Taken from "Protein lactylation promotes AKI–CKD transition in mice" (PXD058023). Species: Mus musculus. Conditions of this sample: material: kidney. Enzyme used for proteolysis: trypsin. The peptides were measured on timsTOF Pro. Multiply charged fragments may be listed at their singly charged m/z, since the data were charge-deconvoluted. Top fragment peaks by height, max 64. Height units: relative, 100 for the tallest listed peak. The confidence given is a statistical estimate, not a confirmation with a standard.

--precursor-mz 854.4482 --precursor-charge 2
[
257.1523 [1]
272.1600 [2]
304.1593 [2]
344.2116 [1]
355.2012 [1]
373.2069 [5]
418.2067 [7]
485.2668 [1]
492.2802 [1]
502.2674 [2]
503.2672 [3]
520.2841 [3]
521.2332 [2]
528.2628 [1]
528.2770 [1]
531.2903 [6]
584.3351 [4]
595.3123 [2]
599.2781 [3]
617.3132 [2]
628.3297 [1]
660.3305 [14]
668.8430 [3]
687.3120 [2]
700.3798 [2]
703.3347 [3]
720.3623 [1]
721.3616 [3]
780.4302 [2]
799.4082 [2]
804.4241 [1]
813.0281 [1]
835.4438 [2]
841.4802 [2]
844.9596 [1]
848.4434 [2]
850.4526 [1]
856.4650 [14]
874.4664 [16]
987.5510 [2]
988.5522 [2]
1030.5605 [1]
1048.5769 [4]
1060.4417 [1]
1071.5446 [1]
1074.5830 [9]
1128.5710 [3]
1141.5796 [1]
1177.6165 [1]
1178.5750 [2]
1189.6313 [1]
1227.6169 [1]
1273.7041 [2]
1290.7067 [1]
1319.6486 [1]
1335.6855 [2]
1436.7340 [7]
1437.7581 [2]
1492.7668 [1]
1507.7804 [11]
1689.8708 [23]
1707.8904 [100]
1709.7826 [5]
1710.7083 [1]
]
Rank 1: TVATFNSIK[hydroxyisobutyryl]ELNER
Confidence in the match: 0.90
Monoisotopic mass: 1706.8839 Da | Precursor error: -1.2 ppm | Explained intensity: 71% | Bond coverage: 11 of 13 | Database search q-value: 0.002 | From protein: Spectrin alpha chain, non-erythrocytic 1 (Sptan1, P16546) | Location: 1201-1214 | Measured neutral mass: 1706.882 Da | Order not fixed by the main ion series: T1-V2, E13-R14
Peak annotations:
[
257.1523 [1] [?]
272.1600 [2] [b3]
304.1593 [2] [y2]
344.2116 [1] [?]
355.2012 [1] [b4-H2O]
373.2069 [5] [b4]
418.2067 [7] [y3]
485.2668 [1] [y7-H2O++]
492.2802 [1] [a5]
502.2674 [2] [b5-H2O]
503.2672 [3] [?]
520.2841 [3] [b5]
521.2332 [2] [?]
528.2628 [1] [?]
528.2770 [1] [?]
531.2903 [6] [y4]
584.3351 [4] [?]
595.3123 [2] [?]
599.2781 [3] [?]
617.3132 [2] [?]
628.3297 [1] [?]
660.3305 [14] [y5]
668.8430 [3] [?]
687.3120 [2] [?]
700.3798 [2] [?]
703.3347 [3] [b7-H2O]
720.3623 [1] [?]
721.3616 [3] [b7]
780.4302 [2] [?]
799.4082 [2] [?]
804.4241 [1] [?]
813.0281 [1] [?]
835.4438 [2] [?]
841.4802 [2] [?]
844.9596 [1] [?]
848.4434 [2] [?]
850.4526 [1] [?]
856.4650 [14] [y6-H2O]
874.4664 [16] [y6]
987.5510 [2] [y7]
988.5522 [2] [y7 isotope]
1030.5605 [1] [b9-H2O]
1048.5769 [4] [b9]
1060.4417 [1] [?]
1071.5446 [1] [?]
1074.5830 [9] [y8]
1128.5710 [3] [?]
1141.5796 [1] [?]
1177.6165 [1] [b10]
1178.5750 [2] [?]
1189.6313 [1] [?]
1227.6169 [1] [?]
1273.7041 [2] [?]
1290.7067 [1] [b11]
1319.6486 [1] [?]
1335.6855 [2] [y10]
1436.7340 [7] [y11]
1437.7581 [2] [?]
1492.7668 [1] [?]
1507.7804 [11] [y12]
1689.8708 [23] [?]
1707.8904 [100] [precursor]
1709.7826 [5] [?]
1710.7083 [1] [?]
]